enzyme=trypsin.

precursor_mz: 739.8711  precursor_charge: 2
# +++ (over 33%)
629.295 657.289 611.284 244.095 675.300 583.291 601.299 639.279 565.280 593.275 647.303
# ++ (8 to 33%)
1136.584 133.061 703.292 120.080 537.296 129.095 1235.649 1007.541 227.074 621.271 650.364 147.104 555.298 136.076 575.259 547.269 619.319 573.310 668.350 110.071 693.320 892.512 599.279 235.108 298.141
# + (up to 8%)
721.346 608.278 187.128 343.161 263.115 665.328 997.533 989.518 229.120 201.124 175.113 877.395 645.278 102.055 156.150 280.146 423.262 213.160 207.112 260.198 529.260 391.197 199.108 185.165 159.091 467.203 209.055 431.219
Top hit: DQVEDELLNYIK
Match confidence: 99%
Alternatives: none
Modifications: none; Mass error: -1.6 ppm; Explained intensity: 18%; Bond coverage: 7 of 11; Neutral mass: 1477.728 Da; Residues whose order the peaks leave open: D1-Q2, E6-L8, I11-K12
Fragment matches:
244.095: b2+
1136.584: y9+
537.296: y4+
1235.649: y10+
1007.541: y8+
136.076: imm. Y
892.512: y7+
343.161: b3+
989.518: y8-H2O+
102.055: imm. E
423.262: y3+
260.198: y2+